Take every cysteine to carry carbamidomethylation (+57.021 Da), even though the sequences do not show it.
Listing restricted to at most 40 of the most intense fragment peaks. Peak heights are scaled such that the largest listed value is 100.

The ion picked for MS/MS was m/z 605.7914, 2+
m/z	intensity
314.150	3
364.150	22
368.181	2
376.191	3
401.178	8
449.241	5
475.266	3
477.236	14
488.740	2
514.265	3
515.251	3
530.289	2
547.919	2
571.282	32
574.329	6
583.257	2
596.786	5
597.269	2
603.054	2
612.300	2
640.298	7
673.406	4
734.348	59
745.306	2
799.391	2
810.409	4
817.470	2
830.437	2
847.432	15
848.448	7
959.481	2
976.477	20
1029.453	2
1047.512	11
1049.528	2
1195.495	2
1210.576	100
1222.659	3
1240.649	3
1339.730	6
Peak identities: 314.150 -> y(3) +SAH, 401.178 -> y(4) +S, 514.265 -> y(5) +I, 571.282 -> y(6) +G, 734.348 -> y(7) +Y, 847.432 -> y(8) +I, 976.477 -> y(9) +E, 488.740 -> y(9)(2+), 1047.512 -> y(10) +A, 364.150 -> b(3) +YAE, 477.236 -> b(4) +I, 640.298 -> b(5) +Y, 810.409 -> b(7) +GI, 515.251 -> y(10)-H2O(2+), 449.241 -> a(4), 612.300 -> a(5), 596.786 -> precursor-H2O(2+), 1210.576 -> precursor
Proposed peptide: YAEIYGISSAH
Certainty: high
Runners-up: none in contention
Monoisotopic mass: 1209.5666 Da
Cleavages seen: 8 of 10
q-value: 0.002
Measured neutral mass: 1209.568 Da
Specificity: one end was not made by the enzyme
Residues whose order the peaks leave open: S9-H11

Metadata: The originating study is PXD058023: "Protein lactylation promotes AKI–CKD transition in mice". Taxonomy: Mus musculus. Kidney tissue ground in liquid nitrogen and lysed in 8 M urea with deacetylase inhibitors (NAM, TSA). Proteins reduced with DTT, alkylated with iodoacetamide and digested with trypsin. Lactyl-lysine peptides enriched, analysed by LC-MS/MS on a timsTOF Pro. Sample conditions: material: kidney. Proteins were proteolysed with trypsin. Instrument for these spectra: timsTOF Pro. The software merged each recognised isotope cluster into one peak at charge 1.